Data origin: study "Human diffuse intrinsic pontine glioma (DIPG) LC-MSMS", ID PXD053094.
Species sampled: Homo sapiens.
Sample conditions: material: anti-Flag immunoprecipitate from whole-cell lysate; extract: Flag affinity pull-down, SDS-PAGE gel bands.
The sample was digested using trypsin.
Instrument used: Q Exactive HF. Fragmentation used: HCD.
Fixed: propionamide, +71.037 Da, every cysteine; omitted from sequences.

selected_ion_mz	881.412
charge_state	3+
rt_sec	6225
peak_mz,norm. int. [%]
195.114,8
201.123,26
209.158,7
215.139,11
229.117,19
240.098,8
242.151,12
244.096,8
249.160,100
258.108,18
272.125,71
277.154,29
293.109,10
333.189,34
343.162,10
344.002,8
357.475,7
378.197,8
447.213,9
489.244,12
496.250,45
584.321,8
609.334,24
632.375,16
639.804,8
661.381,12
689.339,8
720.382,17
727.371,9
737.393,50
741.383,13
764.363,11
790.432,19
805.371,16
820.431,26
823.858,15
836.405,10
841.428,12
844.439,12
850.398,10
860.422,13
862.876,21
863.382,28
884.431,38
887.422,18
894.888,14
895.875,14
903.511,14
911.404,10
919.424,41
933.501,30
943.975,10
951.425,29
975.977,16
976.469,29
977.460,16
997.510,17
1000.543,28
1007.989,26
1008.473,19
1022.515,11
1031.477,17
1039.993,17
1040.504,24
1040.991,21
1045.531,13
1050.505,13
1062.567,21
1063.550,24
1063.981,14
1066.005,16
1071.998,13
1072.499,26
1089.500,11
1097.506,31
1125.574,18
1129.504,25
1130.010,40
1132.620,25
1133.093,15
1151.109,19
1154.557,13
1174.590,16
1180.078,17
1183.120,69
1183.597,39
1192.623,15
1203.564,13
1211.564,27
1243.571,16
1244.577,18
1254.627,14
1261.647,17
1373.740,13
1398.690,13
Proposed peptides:
1) GVDLDQLLDMSYEQLM(+15.99)QLYSAR with a potassium ion in place of a proton (+37.956 Da) (unlocalised) [fairly confident, 90%]
Species: Homo sapiens | Precursor neutral mass: 2641.214 Da
Fragment matches: b3+ = 272.125 | y3+ = 333.189 | y4+ = 496.250 | y5+ = 609.334 | y6-NH3+ = 720.382 | y6+ = 737.393 | b7+ = 741.383 | y7-CH4SO+ = 820.431 | y7+ = 884.431 | y15++ = 951.425 | y8+ = 997.510 | y17-CH4SO++ = 1039.993 | y17-CH4SO++ isotope = 1040.504 | y17++ = 1071.998 | y17++ isotope = 1072.499 | y18-CH4SO++ = 1097.506 | y9+ = 1125.574 | y18++ = 1129.504 | y18++ isotope = 1130.010 | y20-CH4SO++ = 1211.564 | y20++ = 1243.571 | y10+ = 1254.627